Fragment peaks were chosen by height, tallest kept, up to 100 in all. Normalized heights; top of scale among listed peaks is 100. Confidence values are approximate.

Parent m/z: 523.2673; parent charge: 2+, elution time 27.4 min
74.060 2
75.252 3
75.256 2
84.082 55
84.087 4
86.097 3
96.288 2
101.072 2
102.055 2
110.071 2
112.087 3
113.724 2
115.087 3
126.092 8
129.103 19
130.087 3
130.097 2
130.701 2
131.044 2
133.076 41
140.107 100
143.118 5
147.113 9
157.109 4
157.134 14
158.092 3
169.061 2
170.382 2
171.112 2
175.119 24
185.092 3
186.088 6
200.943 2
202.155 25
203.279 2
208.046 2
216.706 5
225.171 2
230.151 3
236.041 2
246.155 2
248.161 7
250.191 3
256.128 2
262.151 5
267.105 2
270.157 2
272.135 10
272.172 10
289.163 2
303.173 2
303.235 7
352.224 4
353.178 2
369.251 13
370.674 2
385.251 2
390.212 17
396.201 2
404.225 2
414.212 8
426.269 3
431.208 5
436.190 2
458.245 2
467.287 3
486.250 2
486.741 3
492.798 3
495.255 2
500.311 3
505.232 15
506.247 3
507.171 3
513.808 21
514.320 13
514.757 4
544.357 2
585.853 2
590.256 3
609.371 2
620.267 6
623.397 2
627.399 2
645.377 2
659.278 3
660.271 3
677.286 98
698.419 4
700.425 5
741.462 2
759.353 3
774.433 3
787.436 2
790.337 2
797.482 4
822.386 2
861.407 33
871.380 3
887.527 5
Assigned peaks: {"y1 +R": 175.119, "y2 +S": 262.151, "y3 +Q": 390.212, "y4 +D": 505.232, "y5 +D": 620.267, "y6 +G": 677.286, "y7 +K[Propionyl]": 861.407, "y7²⁺": 431.208, "b2 +K[Propionyl]K[Propionyl]": 369.251, "b3 +G": 426.269, "y1-H2O": 157.109, "y1-NH3": 158.092, "y6-H2O": 659.278, "b2-NH3": 352.224, "a1": 157.134, "prec-NH3²⁺": 514.757, "imm. Q": 101.072, "imm. R-NH3": 112.087}
Candidate sequences:
1) K[Propionyl]K[Propionyl]GDDQSR (90%)
Theoretical neutral mass: 1044.5200 Da
Explained intensity: 34%
Bond coverage: 7 of 7
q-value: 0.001
Protein: T-complex protein 1 subunit gamma (CCT3, P49368)
Location: 528-535
Protein's organism: Homo sapiens

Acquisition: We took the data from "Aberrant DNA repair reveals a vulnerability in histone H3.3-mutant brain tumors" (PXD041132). The sample is from Homo sapiens. Total extracts run on SDS-PAGE; histone and SNAP-H3.3 bands excised, propionylated, trypsin digested, C8 StageTip cleaned; C18 nanoLC 50-min gradient, Q Exactive HF DDA top10. Sample conditions: strain: U2OS; material: cells (histone gel bands from total extract). The proteins underwent trypsin digestion. Setup: Q Exactive HF, HCD.